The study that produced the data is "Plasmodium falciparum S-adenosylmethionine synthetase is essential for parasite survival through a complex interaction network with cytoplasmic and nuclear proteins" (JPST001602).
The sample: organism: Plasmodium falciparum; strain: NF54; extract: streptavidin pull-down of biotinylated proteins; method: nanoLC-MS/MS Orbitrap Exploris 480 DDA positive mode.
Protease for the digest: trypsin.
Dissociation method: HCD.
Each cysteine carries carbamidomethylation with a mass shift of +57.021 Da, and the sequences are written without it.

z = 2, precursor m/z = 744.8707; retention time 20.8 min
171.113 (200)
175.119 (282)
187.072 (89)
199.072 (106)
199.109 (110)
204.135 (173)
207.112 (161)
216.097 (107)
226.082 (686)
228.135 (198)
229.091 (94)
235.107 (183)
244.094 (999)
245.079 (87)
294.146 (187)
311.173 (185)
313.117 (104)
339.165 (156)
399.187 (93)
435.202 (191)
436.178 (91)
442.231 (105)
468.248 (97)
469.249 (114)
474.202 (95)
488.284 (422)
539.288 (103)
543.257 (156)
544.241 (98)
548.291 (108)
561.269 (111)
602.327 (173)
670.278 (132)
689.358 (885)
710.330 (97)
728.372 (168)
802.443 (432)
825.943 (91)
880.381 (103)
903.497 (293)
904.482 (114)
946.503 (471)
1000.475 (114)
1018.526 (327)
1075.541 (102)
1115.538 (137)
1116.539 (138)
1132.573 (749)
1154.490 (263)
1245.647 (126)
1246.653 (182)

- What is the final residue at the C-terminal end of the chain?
  K, that is, lysine.

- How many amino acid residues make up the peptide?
  13 residues in total.

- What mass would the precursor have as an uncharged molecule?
  Take the m/z, subtract 1.00728, multiply what remains by 2, and you get 1487.727 Da.

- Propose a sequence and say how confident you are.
  ENINDTISNNNIK (near certain, 99%)

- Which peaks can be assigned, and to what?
  488.284 -> y(4)+, 602.327 -> y(5)+, 689.358 -> y(6)+, 802.443 -> y(7)+, 903.497 -> y(8)+, 1018.526 -> y(9)+, 1132.573 -> y(10)+, 1245.647 -> y(11)+, 244.094 -> b(2)+, 1115.538 -> y(10)-NH3+, 226.082 -> b(2)-H2O+, 339.165 -> b(3)-H2O+, 216.097 -> a(2)+, 228.135 -> internal NI, 1116.539 -> y(10)-NH3+ isotope, 1246.653 -> y(11)+ isotope

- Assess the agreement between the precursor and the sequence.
  The error is +3.5 ppm relative to the theoretical m/z of 744.8681.

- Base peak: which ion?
  The signal at m/z 244.094 corresponds to b(2)+, namely the first 2 residues (EN), charge 1+.

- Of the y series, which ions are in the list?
  y4, y5, y6, y7, y8, y9, y10 and y11.

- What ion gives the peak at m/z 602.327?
  The signal at m/z 602.327 is annotated y(5)+: the last 5 residues (NNNIK), charge 1+.